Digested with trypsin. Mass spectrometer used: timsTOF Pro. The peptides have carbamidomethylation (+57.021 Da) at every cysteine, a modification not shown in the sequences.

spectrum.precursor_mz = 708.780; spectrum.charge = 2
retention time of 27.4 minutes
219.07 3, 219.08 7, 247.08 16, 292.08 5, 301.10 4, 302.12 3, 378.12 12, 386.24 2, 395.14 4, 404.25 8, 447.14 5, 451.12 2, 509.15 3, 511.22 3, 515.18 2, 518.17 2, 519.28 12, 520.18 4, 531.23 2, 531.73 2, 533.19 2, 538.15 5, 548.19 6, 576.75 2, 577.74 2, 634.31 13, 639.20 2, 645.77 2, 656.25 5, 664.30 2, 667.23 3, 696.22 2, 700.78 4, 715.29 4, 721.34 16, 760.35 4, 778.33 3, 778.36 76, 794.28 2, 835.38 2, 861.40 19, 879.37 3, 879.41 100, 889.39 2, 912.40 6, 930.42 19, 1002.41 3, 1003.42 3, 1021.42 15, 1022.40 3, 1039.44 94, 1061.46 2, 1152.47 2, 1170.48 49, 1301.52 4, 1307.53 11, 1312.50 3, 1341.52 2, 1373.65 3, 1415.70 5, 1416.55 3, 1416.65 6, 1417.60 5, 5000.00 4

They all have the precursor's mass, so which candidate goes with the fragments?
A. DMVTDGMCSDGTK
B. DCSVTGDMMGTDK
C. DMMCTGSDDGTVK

C = DMMCTGSDDGTVK.

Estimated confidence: very strong
Peak labels: 219.08 -> a2 | 247.08 -> b2 | 292.08 -> int. MC | 378.12 -> b3 | 386.24 -> y4-H2O | 404.25 -> y4 | 511.22 -> y10-H2O 2+ | 519.28 -> y5 | 538.15 -> b4 | 576.75 -> y11-H2O 2+ | 634.31 -> y6 | 639.20 -> b5 | 696.22 -> b6 | 721.34 -> y7 | 760.35 -> y8-H2O | 778.36 -> y8 | 861.40 -> y9-H2O | 879.41 -> y9 | 1021.42 -> y10-H2O | 1039.44 -> y10 | 1152.47 -> y11-H2O | 1170.48 -> y11 | 1301.52 -> y12 | 1416.55 -> precursor